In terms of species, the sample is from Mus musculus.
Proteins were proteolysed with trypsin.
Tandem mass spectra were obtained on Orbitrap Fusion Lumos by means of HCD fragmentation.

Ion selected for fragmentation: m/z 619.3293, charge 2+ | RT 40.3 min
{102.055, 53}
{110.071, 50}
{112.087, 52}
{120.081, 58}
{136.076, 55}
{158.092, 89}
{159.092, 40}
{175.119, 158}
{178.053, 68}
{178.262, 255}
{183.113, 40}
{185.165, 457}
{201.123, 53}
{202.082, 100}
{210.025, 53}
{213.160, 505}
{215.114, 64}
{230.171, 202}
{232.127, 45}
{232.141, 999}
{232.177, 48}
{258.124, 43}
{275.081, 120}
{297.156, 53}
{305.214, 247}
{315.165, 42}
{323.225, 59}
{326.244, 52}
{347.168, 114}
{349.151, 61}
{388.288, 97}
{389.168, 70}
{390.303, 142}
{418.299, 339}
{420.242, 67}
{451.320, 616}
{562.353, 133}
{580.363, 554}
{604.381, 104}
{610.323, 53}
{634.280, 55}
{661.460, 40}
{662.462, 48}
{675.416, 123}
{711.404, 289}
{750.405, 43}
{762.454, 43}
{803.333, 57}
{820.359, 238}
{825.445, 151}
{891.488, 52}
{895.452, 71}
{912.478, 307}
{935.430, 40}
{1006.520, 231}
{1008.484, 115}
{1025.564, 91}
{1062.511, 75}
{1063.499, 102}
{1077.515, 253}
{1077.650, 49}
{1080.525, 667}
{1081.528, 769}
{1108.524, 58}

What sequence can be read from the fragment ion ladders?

With a charge of 2+, the precursor at m/z 619.3293 amounts to 1236.644 Da as a neutral molecule.

y ladder (C-terminus first), start = water + proton (19.018):
y1 175.119: +156.101 = R
y2 232.141: +57.022 = G
y3 347.168: +115.027 = D
y(n) 634.280: +287.112 = possibly T + W
y(n) 820.359: +186.079 = W
The last y ion falls 417.29 short of MH+, which corresponds to L/I with the terminal +304.21

b fragments, read from the N-terminus, starting with one proton (1.007):
b1 418.299: +417.292 = L/I with the terminal +304.21
b2 604.381: +186.082 = W
b3 675.416: +71.035 = A
b4 762.454: +87.038 = S
b5 891.488: +129.034 = E
b6 1006.520: +115.032 = D
Remaining mass between the last b ion and MH+ - H2O: 213.12 = possibly G + R, or N + V

The matched peptide is [TMTpro]-IWASEDGR, calculated mass 1236.642 Da. The steps do not tell L from I, so the letters chosen there are not shown by the ladders.

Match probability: 0.95
Assigned peaks: imm(E) 102.06 | imm(R-NH3) 112.09 | y1-NH3 158.09 | imm(W) 159.09 | y1 175.12 | y2-NH3 215.11 | y2 232.14 | intact tag 305.21 | y3 347.17 | a1 390.30 | b1 418.30 | b2 604.38 | p-H2O++ 610.32 | y6 634.28 | b3 675.42 | b4 762.45 | y7-NH3 803.33 | y7 820.36 | b5 891.49 | b6 1006.52